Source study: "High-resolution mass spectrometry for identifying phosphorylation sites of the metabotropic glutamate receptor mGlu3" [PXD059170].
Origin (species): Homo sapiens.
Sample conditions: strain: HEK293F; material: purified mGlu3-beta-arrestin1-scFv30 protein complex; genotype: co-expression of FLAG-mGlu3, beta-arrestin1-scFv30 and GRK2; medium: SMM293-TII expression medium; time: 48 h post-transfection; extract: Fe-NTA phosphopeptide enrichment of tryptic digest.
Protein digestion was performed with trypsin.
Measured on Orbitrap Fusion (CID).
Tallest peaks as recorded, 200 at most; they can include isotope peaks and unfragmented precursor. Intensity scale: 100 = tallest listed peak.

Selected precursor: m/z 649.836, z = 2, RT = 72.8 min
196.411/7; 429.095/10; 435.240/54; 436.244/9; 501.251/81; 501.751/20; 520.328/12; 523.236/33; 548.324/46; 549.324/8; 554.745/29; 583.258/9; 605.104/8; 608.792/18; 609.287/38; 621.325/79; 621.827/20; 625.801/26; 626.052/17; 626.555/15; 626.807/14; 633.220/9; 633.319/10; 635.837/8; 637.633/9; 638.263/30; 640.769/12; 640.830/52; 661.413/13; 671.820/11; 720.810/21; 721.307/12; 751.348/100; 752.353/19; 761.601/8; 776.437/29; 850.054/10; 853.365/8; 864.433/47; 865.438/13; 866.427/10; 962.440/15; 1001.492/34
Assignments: 523.236 = y4 | 638.263 = y5 | 751.348 = y6 | 864.433 = y7 | 1001.492 = y8 | 501.251 = y8(2+) | 435.240 = b4 | 548.324 = b5 | 661.413 = b6 | 776.437 = b7 | 520.328 = a5 | 640.830 = parent-H2O(2+) | 436.244 = b4 iso1 | 501.751 = y8(2+) iso1 | 549.324 = b5 iso1 | 752.353 = y6 iso1 | 865.438 = y7 iso1
Match: (+27.99)-LGVHILDTC(+57.02)SR (confidence 80%)